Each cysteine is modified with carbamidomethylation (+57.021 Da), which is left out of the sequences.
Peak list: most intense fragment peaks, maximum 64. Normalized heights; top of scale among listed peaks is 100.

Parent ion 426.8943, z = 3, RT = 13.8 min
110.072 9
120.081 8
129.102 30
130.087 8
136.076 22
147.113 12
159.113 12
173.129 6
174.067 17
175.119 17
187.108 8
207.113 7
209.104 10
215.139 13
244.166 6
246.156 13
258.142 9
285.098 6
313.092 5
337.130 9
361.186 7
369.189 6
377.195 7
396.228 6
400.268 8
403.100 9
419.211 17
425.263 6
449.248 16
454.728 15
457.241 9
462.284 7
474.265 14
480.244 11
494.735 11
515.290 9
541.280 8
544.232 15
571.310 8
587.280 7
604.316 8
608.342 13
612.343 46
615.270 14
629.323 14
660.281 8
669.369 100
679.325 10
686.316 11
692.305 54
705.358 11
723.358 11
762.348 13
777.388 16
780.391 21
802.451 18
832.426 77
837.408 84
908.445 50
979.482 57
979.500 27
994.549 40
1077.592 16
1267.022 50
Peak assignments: y1+ 147.113; y4+ 480.244; y5+ 608.342; y6+ 723.358; y7+ 780.391; y8+ 837.408; y8++ 419.211; y9+ 908.445; y9++ 454.728; y10+ 979.482; y1-H2O+ 129.102; y1-NH3+ 130.087; y6-H2O+ 705.358; a2+ 173.129; imm F 120.081
Candidates, best first:
1. LSVAAGGDKDAFK (prob. 0.99)
PTMs: none | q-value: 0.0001 | From protein: DEAD-box ATP-dependent RNA helicase 28 (CHLRE_10g420900v5, A0A2K3D959) | Protein positions: 877-889 | Observed mass: 1277.661 Da

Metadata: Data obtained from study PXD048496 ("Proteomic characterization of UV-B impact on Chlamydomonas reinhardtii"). The sample derives from Chlamydomonas reinhardtii. Recorded for this sample: material: cells, membrane-enriched pellet; treatment: control (UV-B blocked); time: 16 h; medium: High Salt Medium. Protein digestion was performed with trypsin. Analysis was carried out on Q Exactive HF.